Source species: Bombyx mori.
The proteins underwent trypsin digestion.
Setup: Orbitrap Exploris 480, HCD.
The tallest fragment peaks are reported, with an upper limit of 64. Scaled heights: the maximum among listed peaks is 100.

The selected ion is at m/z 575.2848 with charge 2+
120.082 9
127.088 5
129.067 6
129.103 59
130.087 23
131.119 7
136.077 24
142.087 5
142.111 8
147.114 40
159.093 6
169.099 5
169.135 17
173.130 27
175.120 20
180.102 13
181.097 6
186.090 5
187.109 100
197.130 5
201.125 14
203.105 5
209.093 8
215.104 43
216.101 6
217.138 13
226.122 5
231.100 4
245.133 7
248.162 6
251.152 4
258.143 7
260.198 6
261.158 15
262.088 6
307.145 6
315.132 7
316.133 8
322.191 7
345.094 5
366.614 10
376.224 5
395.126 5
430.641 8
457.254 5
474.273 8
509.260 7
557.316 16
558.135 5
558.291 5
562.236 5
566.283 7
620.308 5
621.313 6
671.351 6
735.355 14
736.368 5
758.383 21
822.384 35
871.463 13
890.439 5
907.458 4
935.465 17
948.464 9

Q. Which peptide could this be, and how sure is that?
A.
1) DVLSNM(+15.99)NVNK (confident, 99%)

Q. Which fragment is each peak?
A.
mz,ion
147.11,y1
261.16,y2
474.27,y4
621.31,y5
735.36,y6
822.38,y7
935.47,y8
215.10,b2
129.10,y1-H2O
130.09,y1-NH3
671.35,y6-CH4SO
758.38,y7-CH4SO
509.26,y9-NH3++
187.11,a2
566.28,prec-H2O++

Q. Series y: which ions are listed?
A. y1, y2, y4, y5, y6, y7 and y8.